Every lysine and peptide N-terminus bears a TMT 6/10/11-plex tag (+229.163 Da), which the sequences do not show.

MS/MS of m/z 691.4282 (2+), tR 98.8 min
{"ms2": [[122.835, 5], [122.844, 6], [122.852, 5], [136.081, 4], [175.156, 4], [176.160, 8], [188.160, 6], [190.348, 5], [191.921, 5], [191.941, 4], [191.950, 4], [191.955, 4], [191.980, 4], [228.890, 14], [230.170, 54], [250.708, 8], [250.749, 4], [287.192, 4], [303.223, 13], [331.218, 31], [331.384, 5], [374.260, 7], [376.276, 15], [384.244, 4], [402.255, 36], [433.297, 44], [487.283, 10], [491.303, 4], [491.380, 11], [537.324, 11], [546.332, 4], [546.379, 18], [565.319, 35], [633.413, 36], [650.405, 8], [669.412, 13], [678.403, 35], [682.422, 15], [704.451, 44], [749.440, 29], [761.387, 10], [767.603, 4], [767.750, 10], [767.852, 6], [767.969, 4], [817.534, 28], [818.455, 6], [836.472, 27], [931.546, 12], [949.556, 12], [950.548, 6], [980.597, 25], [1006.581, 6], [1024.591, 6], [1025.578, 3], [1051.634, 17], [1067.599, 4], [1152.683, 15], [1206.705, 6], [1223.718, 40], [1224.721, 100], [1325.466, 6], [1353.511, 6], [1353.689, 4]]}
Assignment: TAYLASIGK - 0.99
Formula: C58[13C]8H110N12[15N]2O17; Theoretical neutral mass: 1380.8382 Da; Bonds covered: 8 of 8; Observed mass: 1380.842 Da; Order not fixed by the main ion series: none
Fragment assignments:
376.28 y1
433.30 y2
546.38 y3
633.41 y4
704.45 y5
817.53 y6
980.60 y7
1051.63 y8
331.22 b1
402.26 b2
565.32 b3
678.40 b4
749.44 b5
836.47 b6
949.56 b7
1006.58 b8
384.24 b2-H2O
818.46 b6-H2O
931.55 b7-H2O
303.22 a1
374.26 a2
537.32 a3
650.41 a4
682.42 p-H2O²⁺
230.17 cleaved tag

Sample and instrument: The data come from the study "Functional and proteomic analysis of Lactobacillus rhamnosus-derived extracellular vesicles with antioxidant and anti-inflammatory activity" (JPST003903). The sample derives from Lacticaseibacillus rhamnosus. Sample conditions: strain: BS-Pro-8 (KCTC 15876BP); material: bacterial vesicles (extracellular vesicles and cell-derived vesicles, pooled); method: TMT 6-plex, nano-LC C18, Orbitrap Exploris 480; tmt channels: extracellular vesicles and cell-derived vesicles. Enzymatic digestion was performed using trypsin. Peptides were fragmented with HCD.